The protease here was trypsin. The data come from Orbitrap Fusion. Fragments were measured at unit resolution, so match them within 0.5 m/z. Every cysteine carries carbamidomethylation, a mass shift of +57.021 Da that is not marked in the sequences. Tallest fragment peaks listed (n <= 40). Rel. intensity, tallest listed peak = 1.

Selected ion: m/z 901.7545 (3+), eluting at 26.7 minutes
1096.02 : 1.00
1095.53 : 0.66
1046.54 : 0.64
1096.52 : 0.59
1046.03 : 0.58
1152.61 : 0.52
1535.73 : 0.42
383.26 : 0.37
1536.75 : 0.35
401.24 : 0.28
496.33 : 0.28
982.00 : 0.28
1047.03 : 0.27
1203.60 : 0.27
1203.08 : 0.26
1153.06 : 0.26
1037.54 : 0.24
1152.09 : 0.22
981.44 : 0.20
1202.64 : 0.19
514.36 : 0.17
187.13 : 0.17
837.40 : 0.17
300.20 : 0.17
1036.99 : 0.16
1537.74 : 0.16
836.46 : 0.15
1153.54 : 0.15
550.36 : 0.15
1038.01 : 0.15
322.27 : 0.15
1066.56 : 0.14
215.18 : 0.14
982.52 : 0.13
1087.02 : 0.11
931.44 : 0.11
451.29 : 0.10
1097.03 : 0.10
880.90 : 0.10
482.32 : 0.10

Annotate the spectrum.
[(187.13, "b2"), (300.20, "b3"), (322.27, "y2"), (383.26, "b4-H2O"), (401.24, "b4"), (451.29, "y3"), (496.33, "b5-H2O"), (514.36, "b5"), (550.36, "y4"), (836.46, "y7"), (981.44, "y17++"), (1036.99, "y18-H2O++"), (1046.03, "y18++"), (1066.56, "y9"), (1095.53, "y19++"), (1152.09, "y20++"), (1202.64, "y21++"), (1535.73, "y13"), (1536.75, "y13 13C")]

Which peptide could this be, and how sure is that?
{"ADLTLVETTSHPQEDTEGNDVEFR": 0.99}

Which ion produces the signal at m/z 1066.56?
Assignment for m/z 1066.56: y9, i.e. the last 9 residues (TEGNDVEFR), charge 1+.

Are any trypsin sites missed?
None present.